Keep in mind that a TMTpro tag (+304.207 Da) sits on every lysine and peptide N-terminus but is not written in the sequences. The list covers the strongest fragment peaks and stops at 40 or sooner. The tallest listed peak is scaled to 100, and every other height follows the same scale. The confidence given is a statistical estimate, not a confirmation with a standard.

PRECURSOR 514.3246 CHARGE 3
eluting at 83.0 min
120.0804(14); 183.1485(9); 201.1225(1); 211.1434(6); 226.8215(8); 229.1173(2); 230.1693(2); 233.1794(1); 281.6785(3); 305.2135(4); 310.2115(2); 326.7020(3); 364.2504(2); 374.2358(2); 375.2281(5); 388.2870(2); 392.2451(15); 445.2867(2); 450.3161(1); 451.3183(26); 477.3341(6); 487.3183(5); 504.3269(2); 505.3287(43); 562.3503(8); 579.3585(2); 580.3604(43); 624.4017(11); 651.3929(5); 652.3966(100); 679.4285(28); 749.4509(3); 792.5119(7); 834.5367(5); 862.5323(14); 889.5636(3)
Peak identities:
y1: 451.3183
y2: 580.3604
y3: 679.4285
y4: 792.5119
y5: 889.5636
y5++: 445.2867
b1: 392.2451
b2: 505.3287
b3: 652.3966
b4: 749.4509
b5: 862.5323
y2-H2O: 562.3503
y2-H2O++: 281.6785
b2-H2O: 487.3183
a1: 364.2504
a2: 477.3341
a3: 624.4017
a5: 834.5367
int. PL-CO: 183.1485
int. VE-CO: 201.1225
int. PL: 211.1434
int. VE: 229.1173
int. PLV: 310.2115
imm. F: 120.0804
intact tag: 305.2135
Top candidate: SIFPLVEK (0.99)
Modifications: only the fixed ones; Chemical formula: C61[13C]14H123N11[15N]4O18; Explained intensity: 92%; Backbone bonds with an ion: 7 of 7; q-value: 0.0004; Taxon: Bdellovibrio bacteriovorus

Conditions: The sample was taken from Bdellovibrio bacteriovorus HD100. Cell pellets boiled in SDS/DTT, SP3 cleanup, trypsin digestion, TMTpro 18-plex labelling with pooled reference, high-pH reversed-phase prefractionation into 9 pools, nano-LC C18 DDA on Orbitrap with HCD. Experimental condition: strain: HD100 and K-12 MG1655; material: cell pellet; genotype: wild type; medium: Ca/HEPES buffer. Cleaved with trypsin. Measured on Orbitrap Fusion Lumos.